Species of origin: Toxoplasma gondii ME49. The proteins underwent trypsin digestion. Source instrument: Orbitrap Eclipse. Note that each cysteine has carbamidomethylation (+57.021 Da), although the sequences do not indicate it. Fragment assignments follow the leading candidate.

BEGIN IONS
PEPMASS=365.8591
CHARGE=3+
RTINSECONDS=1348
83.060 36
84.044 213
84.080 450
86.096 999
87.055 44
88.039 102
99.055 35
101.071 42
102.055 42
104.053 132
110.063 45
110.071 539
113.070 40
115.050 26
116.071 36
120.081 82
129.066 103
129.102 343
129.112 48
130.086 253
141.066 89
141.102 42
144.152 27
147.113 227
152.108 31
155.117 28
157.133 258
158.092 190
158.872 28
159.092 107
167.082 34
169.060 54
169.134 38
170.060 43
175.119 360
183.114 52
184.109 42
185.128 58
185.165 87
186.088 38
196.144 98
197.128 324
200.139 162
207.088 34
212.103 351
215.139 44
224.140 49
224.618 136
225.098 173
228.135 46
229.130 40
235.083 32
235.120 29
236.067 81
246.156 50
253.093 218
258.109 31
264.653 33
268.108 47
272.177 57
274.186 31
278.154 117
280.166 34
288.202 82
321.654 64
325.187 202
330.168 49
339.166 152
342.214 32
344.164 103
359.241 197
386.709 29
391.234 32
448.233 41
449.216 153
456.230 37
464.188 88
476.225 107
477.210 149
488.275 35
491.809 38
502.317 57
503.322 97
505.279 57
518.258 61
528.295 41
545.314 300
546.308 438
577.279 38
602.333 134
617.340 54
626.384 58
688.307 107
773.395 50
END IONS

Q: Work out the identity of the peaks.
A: 84.044 imm. Q-NH3, 84.080 imm. K-NH3, 86.096 imm. L/I, 87.055 imm. N, 88.039 imm. D, 101.071 a1+, 104.053 imm. M, 110.071 imm. H, 129.102 y1-H2O+, 130.086 y1-NH3+, 147.113 y1+, 224.140 b2-H2O+, 278.154 y2+, 325.187 PNI internal, 339.166 b3-H2O+, 344.164 b6-H2O++, 391.234 y3+, 456.230 PNIM internal, 464.188 DHPN internal, 476.225 b4-H2O+, 477.210 b4-NH3+, 505.279 y4+, 602.333 y5+, 688.307 b6-NH3+

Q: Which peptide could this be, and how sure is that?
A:
1. QLDHPNIMK (confidence 99%)

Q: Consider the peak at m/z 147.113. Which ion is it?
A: The peak at m/z 147.113 comes from y1+, that is, the last residue (K), charge 1+.

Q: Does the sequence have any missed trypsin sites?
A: Zero.

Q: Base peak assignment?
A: You are looking at imm. L/I at m/z 86.096, which corresponds to the immonium ion of leucine or isoleucine.